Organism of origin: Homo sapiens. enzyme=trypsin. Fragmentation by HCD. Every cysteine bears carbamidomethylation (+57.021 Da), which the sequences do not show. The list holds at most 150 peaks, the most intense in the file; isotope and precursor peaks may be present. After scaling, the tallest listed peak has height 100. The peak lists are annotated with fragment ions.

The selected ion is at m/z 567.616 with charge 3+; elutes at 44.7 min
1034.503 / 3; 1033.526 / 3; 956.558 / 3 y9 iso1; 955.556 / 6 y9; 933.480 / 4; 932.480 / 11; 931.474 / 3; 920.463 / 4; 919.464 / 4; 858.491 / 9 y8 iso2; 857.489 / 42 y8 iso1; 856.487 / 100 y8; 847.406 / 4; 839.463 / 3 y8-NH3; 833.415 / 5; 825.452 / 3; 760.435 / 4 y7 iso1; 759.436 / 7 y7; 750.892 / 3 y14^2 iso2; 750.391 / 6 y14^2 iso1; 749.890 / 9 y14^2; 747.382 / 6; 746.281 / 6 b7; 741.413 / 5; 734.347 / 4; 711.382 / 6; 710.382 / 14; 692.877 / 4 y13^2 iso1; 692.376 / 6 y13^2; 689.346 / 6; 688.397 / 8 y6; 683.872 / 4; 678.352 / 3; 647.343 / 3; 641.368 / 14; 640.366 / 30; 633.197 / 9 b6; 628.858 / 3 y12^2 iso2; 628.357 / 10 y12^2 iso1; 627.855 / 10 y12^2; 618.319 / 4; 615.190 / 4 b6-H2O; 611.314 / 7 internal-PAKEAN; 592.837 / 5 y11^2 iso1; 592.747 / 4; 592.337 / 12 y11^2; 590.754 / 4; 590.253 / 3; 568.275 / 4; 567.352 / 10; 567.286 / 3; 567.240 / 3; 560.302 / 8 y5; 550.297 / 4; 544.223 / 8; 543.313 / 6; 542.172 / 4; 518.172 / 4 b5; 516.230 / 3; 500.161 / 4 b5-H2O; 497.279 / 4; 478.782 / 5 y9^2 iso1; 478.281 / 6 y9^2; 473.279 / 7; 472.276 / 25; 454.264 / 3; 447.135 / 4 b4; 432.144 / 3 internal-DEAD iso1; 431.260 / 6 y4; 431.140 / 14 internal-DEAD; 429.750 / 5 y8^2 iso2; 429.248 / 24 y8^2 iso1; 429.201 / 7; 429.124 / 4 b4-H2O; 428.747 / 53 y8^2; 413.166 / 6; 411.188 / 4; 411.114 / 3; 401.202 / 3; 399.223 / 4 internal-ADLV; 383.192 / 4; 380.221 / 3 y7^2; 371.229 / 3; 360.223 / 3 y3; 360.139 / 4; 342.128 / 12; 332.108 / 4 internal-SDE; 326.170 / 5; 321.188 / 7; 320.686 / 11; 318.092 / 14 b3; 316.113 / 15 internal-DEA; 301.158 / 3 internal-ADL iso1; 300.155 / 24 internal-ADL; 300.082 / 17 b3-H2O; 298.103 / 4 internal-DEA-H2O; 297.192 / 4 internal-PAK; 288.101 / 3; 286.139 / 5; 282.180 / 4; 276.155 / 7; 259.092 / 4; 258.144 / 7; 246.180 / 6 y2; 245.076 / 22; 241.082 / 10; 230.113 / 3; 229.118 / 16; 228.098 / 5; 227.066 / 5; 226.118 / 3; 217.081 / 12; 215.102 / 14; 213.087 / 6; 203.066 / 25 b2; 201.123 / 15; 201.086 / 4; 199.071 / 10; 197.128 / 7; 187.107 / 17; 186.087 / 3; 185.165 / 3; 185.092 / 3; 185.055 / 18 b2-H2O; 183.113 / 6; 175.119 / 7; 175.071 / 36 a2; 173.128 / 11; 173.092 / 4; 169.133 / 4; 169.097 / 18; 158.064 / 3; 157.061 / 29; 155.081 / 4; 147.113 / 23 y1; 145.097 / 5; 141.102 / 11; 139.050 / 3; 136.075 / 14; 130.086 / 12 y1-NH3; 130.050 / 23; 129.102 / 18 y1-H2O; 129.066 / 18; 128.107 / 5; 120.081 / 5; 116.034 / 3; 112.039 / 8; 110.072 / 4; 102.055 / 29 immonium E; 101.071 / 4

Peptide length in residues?
The peptide is 16 residues long.

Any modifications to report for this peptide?
Yes, specifically deamidation on N1.

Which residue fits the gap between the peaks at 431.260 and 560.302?
A residue mass of 129.043, that of glutamate (E), matches the observed gap of 129.042.

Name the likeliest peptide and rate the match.
N(deam)SDEADLVPAKEANVK
Est. probability: 0.99

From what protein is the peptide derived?
Chromobox protein homolog 1 (CBX1, P83916), residues 140 to 155.

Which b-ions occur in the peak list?
b2, b3, b4, b5, b6 and b7.